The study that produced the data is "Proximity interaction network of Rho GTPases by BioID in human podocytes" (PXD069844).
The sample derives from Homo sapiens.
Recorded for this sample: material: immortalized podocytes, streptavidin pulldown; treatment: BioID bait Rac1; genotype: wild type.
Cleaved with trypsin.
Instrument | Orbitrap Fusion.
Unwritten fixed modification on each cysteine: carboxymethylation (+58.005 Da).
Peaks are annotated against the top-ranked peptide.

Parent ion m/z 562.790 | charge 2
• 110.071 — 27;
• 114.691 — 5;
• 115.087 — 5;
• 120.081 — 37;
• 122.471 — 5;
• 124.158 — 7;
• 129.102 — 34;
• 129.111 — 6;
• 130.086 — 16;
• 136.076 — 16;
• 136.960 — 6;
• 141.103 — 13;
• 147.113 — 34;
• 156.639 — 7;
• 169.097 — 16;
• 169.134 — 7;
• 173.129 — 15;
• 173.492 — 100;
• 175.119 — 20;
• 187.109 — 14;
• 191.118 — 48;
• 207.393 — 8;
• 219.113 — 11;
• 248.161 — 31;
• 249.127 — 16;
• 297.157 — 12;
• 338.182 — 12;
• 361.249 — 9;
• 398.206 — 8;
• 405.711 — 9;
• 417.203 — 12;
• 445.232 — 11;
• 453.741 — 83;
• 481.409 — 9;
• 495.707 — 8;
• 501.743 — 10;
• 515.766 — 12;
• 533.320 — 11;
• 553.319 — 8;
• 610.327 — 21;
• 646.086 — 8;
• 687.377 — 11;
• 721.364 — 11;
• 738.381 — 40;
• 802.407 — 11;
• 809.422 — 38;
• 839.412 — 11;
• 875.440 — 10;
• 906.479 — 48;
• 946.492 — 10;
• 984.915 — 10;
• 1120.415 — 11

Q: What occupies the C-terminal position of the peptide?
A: K, lysine.

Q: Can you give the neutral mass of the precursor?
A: 1123.565 Da, calculated as (m/z − 1.00728) × 2.

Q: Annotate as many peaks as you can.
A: {"y1 +K": 147.113, "y6": 610.327, "y7 +Q": 738.381, "y8 +A": 809.422, "y9 +P": 906.479, "y9(2+)": 453.741, "b2 +AF": 219.113, "y1-H2O": 129.102, "y1-NH3": 130.086, "y6-NH3(2+)": 297.157, "y7-NH3": 721.364, "y9-NH3(2+)": 445.232, "a2": 191.118, "int(PA-CO)": 141.103, "int(PA)": 169.097, "int(PAQT)": 398.206, "imm F": 120.081}

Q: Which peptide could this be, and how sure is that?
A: AFPAQTASGFK 99%

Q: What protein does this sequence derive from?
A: BAR/IMD domain-containing adapter protein 2 (BAIAP2, Q9UQB8), residues 477 to 487.

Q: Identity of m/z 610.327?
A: Ion: y6. m/z: 610.327. Corresponds to the last 6 residues (TASGFK), charge 1+.

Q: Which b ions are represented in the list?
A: b2.

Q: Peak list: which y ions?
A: y1, y6, y7, y8 and y9.